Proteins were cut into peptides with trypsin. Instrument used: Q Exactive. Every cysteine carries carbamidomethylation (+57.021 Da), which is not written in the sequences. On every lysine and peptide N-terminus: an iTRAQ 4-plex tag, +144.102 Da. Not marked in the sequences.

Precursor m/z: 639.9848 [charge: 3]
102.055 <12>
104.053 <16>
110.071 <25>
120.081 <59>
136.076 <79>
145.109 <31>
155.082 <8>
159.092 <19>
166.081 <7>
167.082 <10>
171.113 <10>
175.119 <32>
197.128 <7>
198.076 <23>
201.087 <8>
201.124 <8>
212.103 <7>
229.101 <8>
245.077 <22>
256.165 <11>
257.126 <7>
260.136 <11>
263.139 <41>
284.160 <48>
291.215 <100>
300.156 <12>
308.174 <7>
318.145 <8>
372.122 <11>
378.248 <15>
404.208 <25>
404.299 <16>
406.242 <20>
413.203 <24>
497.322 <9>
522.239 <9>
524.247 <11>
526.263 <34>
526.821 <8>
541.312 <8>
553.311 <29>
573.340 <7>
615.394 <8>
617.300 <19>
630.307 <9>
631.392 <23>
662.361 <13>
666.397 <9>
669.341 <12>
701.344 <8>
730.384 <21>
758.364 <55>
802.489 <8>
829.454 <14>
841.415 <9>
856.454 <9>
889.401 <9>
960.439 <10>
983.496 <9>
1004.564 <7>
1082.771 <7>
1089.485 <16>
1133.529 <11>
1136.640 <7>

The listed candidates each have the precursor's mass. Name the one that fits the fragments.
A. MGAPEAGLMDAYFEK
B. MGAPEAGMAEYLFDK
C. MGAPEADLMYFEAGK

It's B: MGAPEAGMAEYLFDK.

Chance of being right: 99%
Peak annotations: [(102.055, "imm E"), (104.053, "imm M"), (120.081, "imm F"), (136.076, "imm Y"), (145.109, "intact tag"), (291.215, "y1"), (404.208, "b3"), (406.242, "y2"), (553.311, "y3"), (630.307, "b5"), (666.397, "y4"), (701.344, "b6"), (758.364, "b7"), (829.454, "y5"), (889.401, "b8"), (960.439, "b9"), (1089.485, "b10")]